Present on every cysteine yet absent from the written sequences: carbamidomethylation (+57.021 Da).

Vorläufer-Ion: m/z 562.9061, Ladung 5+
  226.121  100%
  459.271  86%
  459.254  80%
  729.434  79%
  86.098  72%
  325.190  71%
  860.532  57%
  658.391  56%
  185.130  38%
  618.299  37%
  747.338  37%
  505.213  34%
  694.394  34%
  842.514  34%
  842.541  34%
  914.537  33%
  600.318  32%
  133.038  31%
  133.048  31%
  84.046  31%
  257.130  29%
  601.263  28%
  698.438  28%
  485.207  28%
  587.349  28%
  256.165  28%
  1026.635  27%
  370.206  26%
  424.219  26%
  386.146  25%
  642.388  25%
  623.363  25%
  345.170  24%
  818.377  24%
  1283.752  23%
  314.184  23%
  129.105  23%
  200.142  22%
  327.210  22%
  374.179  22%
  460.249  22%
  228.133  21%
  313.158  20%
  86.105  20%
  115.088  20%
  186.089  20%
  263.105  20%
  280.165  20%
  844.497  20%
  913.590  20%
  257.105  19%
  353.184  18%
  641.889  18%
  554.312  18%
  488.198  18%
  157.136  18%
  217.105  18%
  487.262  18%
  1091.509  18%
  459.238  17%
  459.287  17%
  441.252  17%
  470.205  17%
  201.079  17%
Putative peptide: MSASQLEALCPQVINAALALAAKPQSK
Chance of being right: 90%
Other candidates: none
Elemental formula: C121H208N34O38S2
Error: +3.9 ppm
Bonds covered: 12 of 26
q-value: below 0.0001
Order not fixed by the main ion series: M1-Q5, L9-C10, P11-I14, N15-A17, L18-A19, P24-K27
Annotated peaks: 84.05 (imm. E-H2O); 86.10 (imm. L/I); 256.17 (internal AAL); 325.19 (internal PQV); 345.17 (y3-NH3); 441.25 (y4-H2O); 459.25 (y4); 505.21 (b5); 587.35 (y5); 601.26 (b6-NH3); 618.30 (b6); 641.89 (y13^2+); 642.39 (y13^2+ isotope); 658.39 (y6); 729.43 (y7); 747.34 (b7); 818.38 (b8); 842.51 (y8); 1026.64 (y10); 1091.51 (b10)

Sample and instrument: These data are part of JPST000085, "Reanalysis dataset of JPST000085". The biological material was derived from Homo sapiens. Enzyme: trypsin. Mass spectrometer used: TripleTOF 5600.